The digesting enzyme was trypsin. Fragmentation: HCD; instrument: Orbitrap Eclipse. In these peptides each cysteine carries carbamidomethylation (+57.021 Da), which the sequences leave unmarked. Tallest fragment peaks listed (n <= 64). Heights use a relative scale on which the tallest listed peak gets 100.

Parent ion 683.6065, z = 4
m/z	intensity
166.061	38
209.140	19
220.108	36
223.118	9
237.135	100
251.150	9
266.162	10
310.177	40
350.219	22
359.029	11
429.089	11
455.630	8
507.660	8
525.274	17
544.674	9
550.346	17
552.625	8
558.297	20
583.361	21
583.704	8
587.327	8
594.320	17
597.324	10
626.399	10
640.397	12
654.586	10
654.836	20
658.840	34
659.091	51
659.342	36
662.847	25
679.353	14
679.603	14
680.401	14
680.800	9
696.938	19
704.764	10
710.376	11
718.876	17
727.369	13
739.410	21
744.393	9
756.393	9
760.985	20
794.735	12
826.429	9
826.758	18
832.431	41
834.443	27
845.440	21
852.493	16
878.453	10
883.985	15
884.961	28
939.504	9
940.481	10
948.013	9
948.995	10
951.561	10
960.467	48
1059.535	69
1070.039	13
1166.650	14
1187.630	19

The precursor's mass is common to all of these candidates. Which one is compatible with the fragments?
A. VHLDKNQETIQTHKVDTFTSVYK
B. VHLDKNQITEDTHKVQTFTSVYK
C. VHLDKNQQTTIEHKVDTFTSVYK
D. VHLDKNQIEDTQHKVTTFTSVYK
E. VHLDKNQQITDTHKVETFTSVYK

VHLDKNQQTTIEHKVDTFTSVYK, candidate C.

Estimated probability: 0.99
Assignments: 209.14 (a2); 237.14 (b2); 251.15 (internal HL); 266.16 (internal HK); 310.18 (y2); 350.22 (b3); 558.30 (b14³⁺); 594.32 (y10²⁺); 597.32 (y5); 658.84 (y22⁴⁺); 659.09 (y22⁴⁺ isotope); 659.34 (y22⁴⁺ 2nd isotope); 662.85 (y11²⁺); 679.35 (parent-NH3⁴⁺); 679.60 (parent-NH3⁴⁺ isotope); 727.37 (y12²⁺); 744.39 (y6); 756.39 (y19³⁺); 794.74 (y20³⁺); 832.43 (y21³⁺); 834.44 (y14²⁺); 845.44 (y7); 884.96 (y15²⁺); 940.48 (y16-NH3²⁺); 949.00 (y16²⁺); 960.47 (y8); 1059.54 (y9); 1070.04 (y18²⁺); 1187.63 (y10)